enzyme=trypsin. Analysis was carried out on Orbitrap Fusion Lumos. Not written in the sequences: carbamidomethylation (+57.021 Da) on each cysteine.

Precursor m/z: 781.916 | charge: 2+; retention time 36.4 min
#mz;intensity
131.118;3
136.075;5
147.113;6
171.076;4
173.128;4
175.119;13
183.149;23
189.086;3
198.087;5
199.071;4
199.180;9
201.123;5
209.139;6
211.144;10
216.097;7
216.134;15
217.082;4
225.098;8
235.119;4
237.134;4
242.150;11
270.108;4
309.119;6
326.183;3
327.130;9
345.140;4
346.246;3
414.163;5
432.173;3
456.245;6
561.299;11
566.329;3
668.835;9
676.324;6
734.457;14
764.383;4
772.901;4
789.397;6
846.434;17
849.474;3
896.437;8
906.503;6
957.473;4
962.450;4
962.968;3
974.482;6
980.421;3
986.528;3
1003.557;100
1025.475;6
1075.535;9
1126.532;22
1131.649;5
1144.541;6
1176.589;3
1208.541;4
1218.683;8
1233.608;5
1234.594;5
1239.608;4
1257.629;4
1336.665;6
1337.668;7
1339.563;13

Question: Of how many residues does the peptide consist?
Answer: 14 residues long.

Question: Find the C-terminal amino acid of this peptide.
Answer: R = arginine.

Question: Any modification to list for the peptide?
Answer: No, there is none to report.

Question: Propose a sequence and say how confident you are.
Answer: ESQSKPGDFVLTVR
Probability correct: 0.99
Also possible: none found

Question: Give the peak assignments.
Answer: 175.119 y1; 734.457 y6; 906.503 y8; 1003.557 y9; 1131.649 y10; 566.329 y10++; 1218.683 y11; 217.082 b2; 345.140 b3; 432.173 b4; 986.528 y9-NH3; 199.071 b2-H2O; 327.130 b3-H2O; 414.163 b4-H2O; 189.086 a2; 772.901 precursor-H2O++; 270.108 int(PGD)